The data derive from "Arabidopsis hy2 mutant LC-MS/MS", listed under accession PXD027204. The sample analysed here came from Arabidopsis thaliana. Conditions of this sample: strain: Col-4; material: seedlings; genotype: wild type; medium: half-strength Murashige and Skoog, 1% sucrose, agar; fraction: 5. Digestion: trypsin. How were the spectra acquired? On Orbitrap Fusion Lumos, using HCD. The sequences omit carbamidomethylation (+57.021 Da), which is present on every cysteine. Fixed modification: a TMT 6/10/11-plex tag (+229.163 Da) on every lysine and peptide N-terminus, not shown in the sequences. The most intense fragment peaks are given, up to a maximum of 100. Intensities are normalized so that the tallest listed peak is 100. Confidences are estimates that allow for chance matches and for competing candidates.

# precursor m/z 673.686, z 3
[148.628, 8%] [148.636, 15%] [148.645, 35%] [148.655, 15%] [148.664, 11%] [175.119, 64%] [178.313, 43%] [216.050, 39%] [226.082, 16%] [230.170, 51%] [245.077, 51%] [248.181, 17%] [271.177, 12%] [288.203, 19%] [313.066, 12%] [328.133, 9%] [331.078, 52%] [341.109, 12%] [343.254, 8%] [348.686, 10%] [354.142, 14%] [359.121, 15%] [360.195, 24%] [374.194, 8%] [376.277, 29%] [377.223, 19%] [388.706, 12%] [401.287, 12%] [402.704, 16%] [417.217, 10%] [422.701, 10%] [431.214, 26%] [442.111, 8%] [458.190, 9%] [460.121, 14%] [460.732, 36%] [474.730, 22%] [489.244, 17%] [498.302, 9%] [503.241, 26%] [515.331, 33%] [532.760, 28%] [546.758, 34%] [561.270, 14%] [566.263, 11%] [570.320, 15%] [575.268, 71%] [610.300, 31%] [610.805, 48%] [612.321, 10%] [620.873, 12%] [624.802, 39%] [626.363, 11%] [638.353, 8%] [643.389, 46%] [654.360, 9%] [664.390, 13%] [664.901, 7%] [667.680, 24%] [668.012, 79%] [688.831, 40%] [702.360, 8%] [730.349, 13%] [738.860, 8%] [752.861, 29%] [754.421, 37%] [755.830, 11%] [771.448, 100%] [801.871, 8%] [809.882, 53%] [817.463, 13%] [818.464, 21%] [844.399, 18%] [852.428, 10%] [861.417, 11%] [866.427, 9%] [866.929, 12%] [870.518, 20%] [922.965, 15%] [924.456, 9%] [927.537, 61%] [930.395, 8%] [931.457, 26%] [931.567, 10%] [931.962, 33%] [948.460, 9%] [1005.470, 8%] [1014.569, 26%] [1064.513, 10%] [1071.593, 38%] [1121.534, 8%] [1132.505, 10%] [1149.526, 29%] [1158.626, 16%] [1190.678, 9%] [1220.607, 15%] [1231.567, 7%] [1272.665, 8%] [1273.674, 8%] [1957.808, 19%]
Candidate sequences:
1. RGSGCGGSGSGVQQNLLR (99%)
Mods: only the fixed ones
Chemical formula: C77[13C]4H140N29[15N]O28S
Calculated mass: 2018.0279 Da
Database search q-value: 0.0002
Measured neutral mass: 2018.036 Da
Order not shown by the fragments: R1-C5
Annotation:
y1: 175.12
whole tag: 230.17
y2-NH3: 271.18
y2: 288.20
b5++: 374.19
y3: 401.29
b6++: 402.70
b7-NH3++: 422.70
b7++: 431.21
b8++: 474.73
y4-NH3: 498.30
b9++: 503.24
y4: 515.33
b10++: 546.76
b11-H2O++: 566.26
b4-NH3: 570.32
b11++: 575.27
b12++: 624.80
y5-NH3: 626.36
y5: 643.39
precursor-H2O+++: 667.68
precursor-NH3+++: 668.01
b13++: 688.83
b5-NH3: 730.35
b14++: 752.86
y6-NH3: 754.42
y6: 771.45
b15++: 809.88
b7-NH3: 844.40
b7: 861.42
b16++: 866.43
b16++ 13C: 866.93
y7: 870.52
b17++: 922.97
y8: 927.54
b8: 948.46
b9: 1005.47
y9: 1014.57
y10: 1071.59
a11: 1121.53
b11-NH3: 1132.51
b11: 1149.53
y11: 1158.63
b12-NH3: 1231.57
y13: 1272.67
y13 13C: 1273.67